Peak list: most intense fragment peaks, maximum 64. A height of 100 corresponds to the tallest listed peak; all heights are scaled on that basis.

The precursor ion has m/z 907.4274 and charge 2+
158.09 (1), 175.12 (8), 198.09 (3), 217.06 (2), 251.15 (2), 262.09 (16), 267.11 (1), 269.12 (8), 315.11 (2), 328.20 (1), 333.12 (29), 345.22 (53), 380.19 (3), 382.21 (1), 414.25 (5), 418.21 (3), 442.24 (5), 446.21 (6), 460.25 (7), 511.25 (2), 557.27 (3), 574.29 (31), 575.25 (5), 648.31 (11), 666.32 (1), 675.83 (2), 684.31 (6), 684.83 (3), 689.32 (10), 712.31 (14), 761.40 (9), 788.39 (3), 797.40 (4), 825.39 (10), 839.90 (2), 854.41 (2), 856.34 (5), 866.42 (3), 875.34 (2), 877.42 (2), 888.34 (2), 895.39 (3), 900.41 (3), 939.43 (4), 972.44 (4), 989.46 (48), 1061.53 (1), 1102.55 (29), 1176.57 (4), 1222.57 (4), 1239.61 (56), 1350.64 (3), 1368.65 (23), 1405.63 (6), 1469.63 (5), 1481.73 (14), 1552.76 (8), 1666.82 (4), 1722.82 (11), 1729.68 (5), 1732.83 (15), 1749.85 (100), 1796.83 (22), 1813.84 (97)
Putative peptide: NSMLEM[Oxidation]GEIIVNEYR
Probability correct: 75%
Other candidates: none found
Measured neutral mass: 1812.840 Da
Labelled peaks: 175.12 = y1, 1239.61 = y10, 1368.65 = y11, 684.83 = y11^2+, 1481.73 = y12, 333.12 = b3, 446.21 = b4, 575.25 = b5, 158.09 = y1-NH3, 1222.57 = y10-NH3, 1350.64 = y11-H2O, 675.83 = y11-H2O^2+, 315.11 = b3-H2O, 418.21 = a4, 1813.84 = parent

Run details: The analysed material came from Candidatus Nitrosocaldus cavascurensis. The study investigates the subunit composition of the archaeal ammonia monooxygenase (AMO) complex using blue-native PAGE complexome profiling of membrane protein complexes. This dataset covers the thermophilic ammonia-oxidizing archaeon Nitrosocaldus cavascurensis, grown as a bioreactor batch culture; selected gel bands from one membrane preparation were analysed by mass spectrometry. Conditions of this sample: material: cell membrane fraction; medium: freshwater medium with 1 mM ammonium chloride and 1 mM pyruvate; setting: bioreactor batch culture at 68 °C, pH 7.0; extract: n-dodecyl-beta-D-maltoside solubilized membrane proteins, blue-native PAGE gel bands. Enzyme: trypsin. Instrument for these spectra: Q Exactive HF. The software merged each recognised isotope cluster into one peak at charge 1.